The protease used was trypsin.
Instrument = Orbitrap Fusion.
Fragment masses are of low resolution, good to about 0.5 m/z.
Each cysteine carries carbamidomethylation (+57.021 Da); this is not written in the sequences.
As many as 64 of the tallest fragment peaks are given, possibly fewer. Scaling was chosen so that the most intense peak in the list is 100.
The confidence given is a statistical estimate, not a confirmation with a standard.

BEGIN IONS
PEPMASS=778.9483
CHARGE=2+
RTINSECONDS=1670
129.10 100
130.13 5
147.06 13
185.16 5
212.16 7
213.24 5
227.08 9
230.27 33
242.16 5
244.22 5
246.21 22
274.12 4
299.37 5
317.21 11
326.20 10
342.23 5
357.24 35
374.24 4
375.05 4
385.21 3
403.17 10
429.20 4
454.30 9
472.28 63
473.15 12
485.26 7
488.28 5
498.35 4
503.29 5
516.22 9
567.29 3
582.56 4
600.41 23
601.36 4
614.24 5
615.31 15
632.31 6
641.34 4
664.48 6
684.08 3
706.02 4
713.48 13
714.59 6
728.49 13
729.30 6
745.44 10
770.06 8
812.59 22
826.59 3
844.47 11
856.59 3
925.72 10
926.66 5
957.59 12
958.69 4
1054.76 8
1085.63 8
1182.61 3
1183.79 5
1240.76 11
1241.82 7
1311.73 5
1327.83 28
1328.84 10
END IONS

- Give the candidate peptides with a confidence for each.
  TKSGEEIVLKPEVK (very strong, 99%)

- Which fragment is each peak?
  - y1, 147.06
- y2, 246.21
- y4, 472.28
- y5, 600.41
- y6, 713.48
- y7, 812.59
- y8, 925.72
- y9, 1054.76
- y10, 1183.79
- y11, 1240.76
- y12, 1327.83
- y12^2, 664.48
- y13^2, 728.49
- b2, 230.27
- b3, 317.21
- b4, 374.24
- b5, 503.29
- b6, 632.31
- b7, 745.44
- b8, 844.47
- b9, 957.59
- b10, 1085.63
- b11, 1182.61
- b12, 1311.73
- y1-H2O, 129.10
- b2-H2O, 212.16
- b4-NH3, 357.24
- b5-H2O, 485.26
- b6-H2O, 614.24
- b6-NH3, 615.31
- b8-H2O, 826.59
- y4-H2O or y8-H2O^2, 454.30
- parent-H2O^2, 770.06
- y4 M+1, 473.15
- y5 M+1, 601.36
- y6 M+1, 714.59
- y8 M+1, 926.66
- b9 M+1, 958.69
- y11 M+1, 1241.82
- y12 M+1, 1328.84